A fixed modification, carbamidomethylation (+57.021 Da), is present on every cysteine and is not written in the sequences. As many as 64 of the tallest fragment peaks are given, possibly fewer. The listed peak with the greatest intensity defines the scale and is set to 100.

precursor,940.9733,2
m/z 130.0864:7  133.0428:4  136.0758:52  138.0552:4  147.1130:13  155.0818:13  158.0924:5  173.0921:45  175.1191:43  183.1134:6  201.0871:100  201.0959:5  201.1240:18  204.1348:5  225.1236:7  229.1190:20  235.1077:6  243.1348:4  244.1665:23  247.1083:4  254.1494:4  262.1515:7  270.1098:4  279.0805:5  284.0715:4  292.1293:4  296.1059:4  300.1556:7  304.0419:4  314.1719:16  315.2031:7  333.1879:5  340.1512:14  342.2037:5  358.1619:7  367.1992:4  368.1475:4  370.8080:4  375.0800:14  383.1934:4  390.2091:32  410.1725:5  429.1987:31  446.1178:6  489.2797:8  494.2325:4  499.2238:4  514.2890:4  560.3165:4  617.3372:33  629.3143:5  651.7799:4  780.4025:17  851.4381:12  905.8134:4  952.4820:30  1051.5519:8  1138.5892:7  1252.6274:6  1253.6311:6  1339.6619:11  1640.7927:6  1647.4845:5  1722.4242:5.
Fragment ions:
y1	175.1191
y2	262.1515
y3	333.1879
y4	390.2091
y5	489.2797
y6	560.3165
y7	617.3372
y8	780.4025
y9	851.4381
y10	952.4820
y11	1051.5519
y12	1138.5892
y13	1252.6274
y14	1339.6619
b2	201.0871
b3	314.1719
b4	429.1987
b6	629.3143
y1-NH3	158.0924
a2	173.0921
int LS-H2O	183.1134
int LS	201.1240
int EL-H2O	225.1236
int LD	229.1190
int AY	235.1077
int EL	243.1348
int AYG	292.1293
int ELD-H2O	340.1512
int LDL	342.2037
int ELD	358.1619
Y immonium	136.0758
y13 isotope	1253.6311
Top candidate: AELDLSNSVTAYGAVGASR
How sure: confident, 99%
Molecular formula: C79H129N23O30
Monoisotopic mass: 1879.9276 Da
Explained intensity: 75%
Observed mass: 1879.932 Da

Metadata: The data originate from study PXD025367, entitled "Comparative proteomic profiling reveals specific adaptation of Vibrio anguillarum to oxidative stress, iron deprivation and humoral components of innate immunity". In terms of species, the sample is from Vibrio anguillarum. Cultures in LB with 2% salt (LBs20) at 25°C harvested at several OD600 values or grown in M9va with salmon serum; pellet and secretome separated, bead homogenization, TCA precipitation, trypsin digestion, nanoLC-MS/MS on Ultimate 3000 with Q Exactive. Cleaved with trypsin. The mass spectrometer used was Q Exactive, with HCD as the fragmentation method.